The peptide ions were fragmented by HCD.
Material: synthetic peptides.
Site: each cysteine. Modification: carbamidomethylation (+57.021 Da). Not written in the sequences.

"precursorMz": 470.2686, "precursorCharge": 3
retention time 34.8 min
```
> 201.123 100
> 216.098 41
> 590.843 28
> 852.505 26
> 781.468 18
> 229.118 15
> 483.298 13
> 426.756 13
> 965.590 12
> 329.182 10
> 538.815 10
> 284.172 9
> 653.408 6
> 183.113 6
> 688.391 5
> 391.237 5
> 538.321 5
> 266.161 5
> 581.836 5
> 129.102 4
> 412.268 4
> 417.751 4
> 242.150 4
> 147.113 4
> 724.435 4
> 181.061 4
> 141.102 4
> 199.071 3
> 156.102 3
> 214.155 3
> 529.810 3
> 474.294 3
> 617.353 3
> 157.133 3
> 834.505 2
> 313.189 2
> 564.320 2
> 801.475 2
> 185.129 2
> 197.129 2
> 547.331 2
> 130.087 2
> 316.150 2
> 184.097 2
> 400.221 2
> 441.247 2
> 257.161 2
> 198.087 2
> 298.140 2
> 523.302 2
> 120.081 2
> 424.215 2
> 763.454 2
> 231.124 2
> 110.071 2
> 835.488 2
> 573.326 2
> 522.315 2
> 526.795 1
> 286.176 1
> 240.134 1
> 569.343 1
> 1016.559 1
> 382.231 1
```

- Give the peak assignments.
  201.123: a(2), 216.098: internal SQ, 590.843: y(11)++, 852.505: y(8), 781.468: y(7), 229.118: b(2), 483.298: y(9)++, 426.756: y(8)++, 965.590: y(9), 329.182: internal LSQ, 538.815: y(10)-NH3++, 284.172: y(2), 653.408: y(5), 391.237: y(7)++, 266.161: y(2)-H2O, 581.836: y(11)-H2O++, 129.102: y(1)-H2O, 412.268: y(3), 242.150: internal QI, 147.113: y(1), 214.155: internal QI-CO, 157.133: internal IA-CO, 313.189: internal QIA, 185.129: internal IA, 547.331: y(10)++, 130.087: y(1)-NH3, 316.150: b(3), 400.221: internal SQIA, 257.161: internal QK, 198.087: internal SQ-H2O, 298.140: b(3)-H2O, 523.302: y(4)-NH3, 110.071: imm H, 522.315: y(4)-H2O

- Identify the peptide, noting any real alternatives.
  DLSQIAGALQKHK (confidence 99%)